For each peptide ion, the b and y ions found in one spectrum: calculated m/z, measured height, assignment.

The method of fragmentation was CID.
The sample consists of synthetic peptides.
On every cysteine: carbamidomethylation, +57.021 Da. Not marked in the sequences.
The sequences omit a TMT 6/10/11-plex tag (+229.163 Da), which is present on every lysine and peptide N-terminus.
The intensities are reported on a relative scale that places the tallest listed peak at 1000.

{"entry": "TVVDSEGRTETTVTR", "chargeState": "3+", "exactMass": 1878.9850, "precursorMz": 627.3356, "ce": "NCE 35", "msms": [[276.167, 20, "y2"], [331.218, 30, "b1"], [375.235, 10, "y3"], [430.286, 80, "b2"], [476.283, 30, "y4"], [510.775, 870, "y9^2"], [529.355, 60, "b3"], [537.293, 80, "b8^2"], [575.297, 20, "y10^2"], [577.330, 120, "y5"], [587.817, 40, "b9^2"], [618.813, 1000, "y11^2"], [644.382, 690, "b4"], [652.338, 90, "b10^2"], [676.326, 20, "y12^2"], [702.862, 30, "b11^2"], [706.373, 40, "y6"], [725.860, 30, "y13^2"], [731.414, 80, "b5"], [753.386, 120, "b12^2"], [775.394, 60, "y14^2"], [802.920, 130, "b13^2"], [807.421, 130, "y7"], [853.444, 170, "b14^2"], [860.456, 280, "b6"], [917.478, 20, "b7"]]}

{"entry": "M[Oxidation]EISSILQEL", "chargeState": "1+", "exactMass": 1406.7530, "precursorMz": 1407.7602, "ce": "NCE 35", "msms": [[506.248, 60, "b2"], [619.332, 130, "b3"], [706.364, 120, "b4"], [793.396, 200, "b5"], [902.519, 10, "y8"], [906.480, 460, "b6"], [1019.564, 600, "b7"], [1031.562, 10, "y9"], [1147.623, 610, "b8"], [1276.666, 1000, "b9"]]}

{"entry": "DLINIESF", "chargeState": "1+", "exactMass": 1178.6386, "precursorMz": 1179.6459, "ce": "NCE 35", "msms": [[345.197, 70, "b1"], [458.281, 160, "b2"], [571.365, 260, "b3"], [685.408, 550, "b4"], [798.492, 490, "b5"], [927.535, 1000, "b6"], [1014.567, 520, "b7"]]}

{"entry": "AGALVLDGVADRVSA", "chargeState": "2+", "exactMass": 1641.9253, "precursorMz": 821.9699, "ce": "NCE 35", "msms": [[301.207, 40, "b1"], [358.229, 60, "b2"], [429.266, 140, "b3"], [432.257, 10, "y4"], [542.350, 250, "b4"], [618.321, 30, "y6"], [641.418, 260, "b5"], [684.396, 20, "b12^2"], [717.389, 20, "y7"], [754.502, 150, "b6"], [774.410, 1000, "y8"], [777.446, 120, "b14^2"], [869.529, 820, "b7"], [889.437, 90, "y9"], [926.551, 60, "b8"], [1002.521, 130, "y10"], [1025.619, 60, "b9"], [1101.590, 100, "y11"], [1214.674, 70, "y12"], [1285.711, 20, "y13"], [1342.733, 80, "y14"]]}

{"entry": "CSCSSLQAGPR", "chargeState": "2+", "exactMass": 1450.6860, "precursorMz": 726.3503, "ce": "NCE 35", "msms": [[272.172, 207, "y2"], [329.193, 241, "y3"], [364.706, 34, "y7^2"], [390.201, 621, "b1"], [400.230, 586, "y4"], [408.222, 34, "y8^2"], [477.233, 241, "b2"], [528.289, 379, "y5"], [531.753, 931, "y10^2"], [637.264, 552, "b3"], [641.373, 483, "y6"], [811.328, 414, "b5"], [815.437, 448, "y8"], [924.412, 448, "b6"], [975.468, 207, "y9"], [1052.470, 1000, "b7"], [1062.500, 965, "y10"], [1123.507, 724, "b8"], [1180.529, 828, "b9"], [1277.582, 483, "b10"]]}

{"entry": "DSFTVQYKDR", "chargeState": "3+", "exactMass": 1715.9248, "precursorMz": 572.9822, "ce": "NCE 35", "msms": [[175.119, 60, "y1"], [345.197, 50, "b1"], [405.737, 10, "y4^2"], [432.229, 20, "b2"], [469.766, 10, "y5^2"], [519.301, 20, "y6^2"], [579.298, 30, "b3"], [643.359, 20, "y8^2"], [680.345, 70, "b4"], [686.875, 180, "y9^2"], [714.400, 30, "b8^2"], [771.914, 1000, "b9^2"], [779.414, 100, "b5"], [810.467, 20, "y4"], [907.472, 30, "b6"]]}

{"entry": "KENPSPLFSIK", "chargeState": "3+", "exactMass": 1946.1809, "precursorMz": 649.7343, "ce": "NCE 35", "msms": [[294.218, 20, "b1^2"], [358.739, 210, "b2^2"], [376.276, 230, "y1"], [415.760, 290, "b3^2"], [464.287, 150, "b4^2"], [467.302, 130, "y6^2"], [489.360, 160, "y2"], [507.803, 1000, "b5^2"], [556.329, 50, "b6^2"], [559.345, 50, "y8^2"], [576.392, 360, "y3"], [587.428, 20, "b1"], [612.871, 640, "b7^2"], [686.405, 240, "b8^2"], [716.471, 40, "b2"], [723.460, 410, "y4"], [729.922, 120, "b9^2"], [786.464, 70, "b10^2"], [830.514, 100, "b3"], [836.544, 70, "y5"], [933.597, 590, "y6"], [1014.598, 160, "b5"], [1020.629, 40, "y7"], [1117.682, 80, "y8"], [1231.725, 30, "y9"]]}

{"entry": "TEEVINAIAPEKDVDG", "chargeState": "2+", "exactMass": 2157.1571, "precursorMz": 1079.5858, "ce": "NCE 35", "msms": [[331.218, 20, "b1"], [460.260, 90, "b2"], [589.303, 240, "b3"], [688.371, 270, "b4"], [762.419, 90, "y5"], [801.456, 260, "b5"], [849.959, 30, "y14^2"], [877.509, 90, "b12^2"], [891.462, 30, "y6"], [914.481, 70, "y15^2"], [915.498, 250, "b6"], [935.022, 520, "b13^2"], [984.556, 260, "b14^2"], [986.536, 440, "b7"], [988.515, 650, "y7"], [1042.070, 1000, "b15^2"], [1059.552, 370, "y8"], [1099.620, 370, "b8"], [1170.657, 400, "b9"], [1172.636, 210, "y9"], [1243.673, 110, "y10"], [1357.716, 180, "y11"], [1396.752, 50, "b11"], [1470.800, 100, "y12"], [1569.869, 50, "y13"], [1698.911, 20, "y14"]]}

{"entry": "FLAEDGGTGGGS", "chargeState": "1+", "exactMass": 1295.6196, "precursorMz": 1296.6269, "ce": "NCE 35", "msms": [[377.239, 40, "b1"], [490.323, 120, "b2"], [561.360, 130, "b3"], [690.402, 200, "b4"], [805.429, 1000, "b5"], [807.312, 20, "y10"], [862.451, 100, "b6"], [919.472, 130, "b7"], [920.396, 20, "y11"], [1020.520, 180, "b8"], [1077.541, 120, "b9"], [1134.563, 170, "b10"], [1191.584, 200, "b11"]]}

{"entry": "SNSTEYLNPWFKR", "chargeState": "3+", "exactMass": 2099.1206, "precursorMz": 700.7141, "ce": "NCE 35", "msms": [[317.202, 56, "b1"], [431.245, 93, "b2"], [433.266, 37, "y4^2"], [481.792, 296, "y5^2"], [518.277, 56, "b3"], [532.377, 56, "y2"], [538.814, 167, "y6^2"], [595.356, 74, "y7^2"], [619.325, 185, "b4"], [676.887, 815, "y8^2"], [679.445, 1000, "y3"], [741.409, 74, "y9^2"], [748.367, 629, "b5"], [791.933, 93, "y10^2"], [835.449, 148, "y11^2"], [865.525, 56, "y4"], [892.470, 204, "y12^2"], [911.431, 333, "b6"], [962.577, 481, "y5"], [963.512, 815, "b12^2"], [1024.515, 241, "b7"], [1076.620, 148, "y6"], [1138.558, 278, "b8"], [1189.704, 37, "y7"], [1352.768, 19, "y8"]]}